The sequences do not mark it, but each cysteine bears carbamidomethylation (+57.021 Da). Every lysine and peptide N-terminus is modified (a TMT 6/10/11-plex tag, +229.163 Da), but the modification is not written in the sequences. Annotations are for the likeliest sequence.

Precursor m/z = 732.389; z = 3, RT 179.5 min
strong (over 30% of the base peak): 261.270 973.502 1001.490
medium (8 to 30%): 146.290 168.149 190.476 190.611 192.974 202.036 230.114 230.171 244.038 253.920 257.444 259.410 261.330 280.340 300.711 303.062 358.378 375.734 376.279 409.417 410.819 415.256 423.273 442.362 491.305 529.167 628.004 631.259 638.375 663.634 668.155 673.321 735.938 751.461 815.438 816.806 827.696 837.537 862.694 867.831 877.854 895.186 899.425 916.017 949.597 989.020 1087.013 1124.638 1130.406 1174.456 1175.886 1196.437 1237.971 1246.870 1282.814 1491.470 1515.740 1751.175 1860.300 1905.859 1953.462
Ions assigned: tag ion at 230.171, y_1 at 376.279, y_2 at 491.305, y_3 at 638.375, y_4 at 751.461, b_5 at 815.438
Candidates, best first:
* ILDEDGEVSQELFDK [0.90]
Formula: C91[13C]8H157N19[15N]2O34
Calculated mass: 2194.1411 Da
Bonds covered: 5 of 14
From protein: Calcium-transporting ATPase (MGAL_10B079547, A0A8B6CYD5)
Location: 468-482

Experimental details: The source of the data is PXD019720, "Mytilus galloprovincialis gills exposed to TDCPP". Source organism: Mytilus galloprovincialis. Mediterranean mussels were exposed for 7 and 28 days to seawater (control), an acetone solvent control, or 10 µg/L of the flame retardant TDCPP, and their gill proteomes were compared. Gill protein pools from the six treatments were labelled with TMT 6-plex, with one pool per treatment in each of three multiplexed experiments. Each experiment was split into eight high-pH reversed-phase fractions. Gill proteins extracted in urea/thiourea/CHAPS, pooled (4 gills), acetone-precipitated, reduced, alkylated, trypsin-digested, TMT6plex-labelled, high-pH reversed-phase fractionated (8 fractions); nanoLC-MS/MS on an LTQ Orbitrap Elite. The sample: run type: fraction series; material: gills; mixed conditions: control, solvent control (acetone) and TDCPP 10 µg/L at 7 and 28 days; extract: high pH reversed-phase peptide fraction; fraction: fraction 3. The protease here was trypsin. Mass spectrometer: LTQ Orbitrap Elite.